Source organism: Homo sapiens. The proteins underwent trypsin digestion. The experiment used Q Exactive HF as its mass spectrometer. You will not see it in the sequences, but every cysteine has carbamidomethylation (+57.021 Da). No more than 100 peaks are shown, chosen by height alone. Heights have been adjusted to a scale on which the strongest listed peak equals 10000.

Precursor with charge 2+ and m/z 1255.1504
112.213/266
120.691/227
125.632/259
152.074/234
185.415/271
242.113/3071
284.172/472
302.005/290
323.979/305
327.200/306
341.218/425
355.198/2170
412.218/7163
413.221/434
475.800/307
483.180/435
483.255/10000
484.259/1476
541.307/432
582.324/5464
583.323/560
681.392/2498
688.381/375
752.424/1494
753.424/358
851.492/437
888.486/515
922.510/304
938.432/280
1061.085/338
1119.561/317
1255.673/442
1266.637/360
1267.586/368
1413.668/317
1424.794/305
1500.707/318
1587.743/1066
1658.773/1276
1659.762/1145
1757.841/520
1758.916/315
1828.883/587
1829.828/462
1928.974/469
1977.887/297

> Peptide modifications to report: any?
Yes, it carries acetylation on the N-terminus.

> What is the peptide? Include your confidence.
(+42.01)-AQLGAVVAVASSFFCASLFSAVHK
How sure: 99%

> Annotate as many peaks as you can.
y2 284.172 | y5 541.307 | y6 688.381 | y8 888.486 | y10 1119.561 | y11 1266.637 | y12 1413.668 | y13 1500.707 | y14 1587.743 | y15 1658.773 | y16 1757.841 | y17 1828.883 | b2 242.113 | b3 355.198 | b4 412.218 | b5 483.255 | b6 582.324 | b7 681.392 | b8 752.424 | b9 851.492 | a3 327.200 | int LGAV 341.218 | b4 iso1 413.221 | b5 iso1 484.259 | b6 iso1 583.323 | b8 iso1 753.424

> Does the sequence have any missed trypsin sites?
There are none.

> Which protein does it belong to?
Erlin-2 (ERLIN2, O94905), residues 2 to 25.

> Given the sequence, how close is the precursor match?
The deviation from the calculated m/z of 1255.1490 is +1.1 ppm.